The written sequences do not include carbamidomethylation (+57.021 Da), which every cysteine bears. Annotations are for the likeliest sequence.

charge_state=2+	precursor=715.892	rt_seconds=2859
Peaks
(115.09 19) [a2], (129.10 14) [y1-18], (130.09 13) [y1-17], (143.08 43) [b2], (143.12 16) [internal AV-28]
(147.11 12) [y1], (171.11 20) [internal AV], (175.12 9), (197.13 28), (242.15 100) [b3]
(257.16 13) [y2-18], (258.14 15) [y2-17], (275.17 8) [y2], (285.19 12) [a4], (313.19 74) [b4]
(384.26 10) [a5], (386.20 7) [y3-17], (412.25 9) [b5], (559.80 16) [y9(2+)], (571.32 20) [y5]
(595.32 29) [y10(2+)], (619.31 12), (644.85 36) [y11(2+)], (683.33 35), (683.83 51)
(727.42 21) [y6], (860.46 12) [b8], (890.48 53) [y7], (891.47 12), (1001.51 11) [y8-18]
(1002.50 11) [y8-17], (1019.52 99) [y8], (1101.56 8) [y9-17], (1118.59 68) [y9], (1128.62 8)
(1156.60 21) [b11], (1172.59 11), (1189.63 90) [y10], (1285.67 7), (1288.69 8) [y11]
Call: AAVAVEYRPAQQK (confidence 0.99)
Monoisotopic mass: 1429.7678 Da; Share of listed intensity explained: 84%; Bonds covered: 9 of 12; Observed mass: 1429.769 Da

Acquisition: The study covers Leishmania tarentolae and Trypanosoma cruzi cruzi. The protease here was trypsin. For these measurements the instrument was Q Exactive.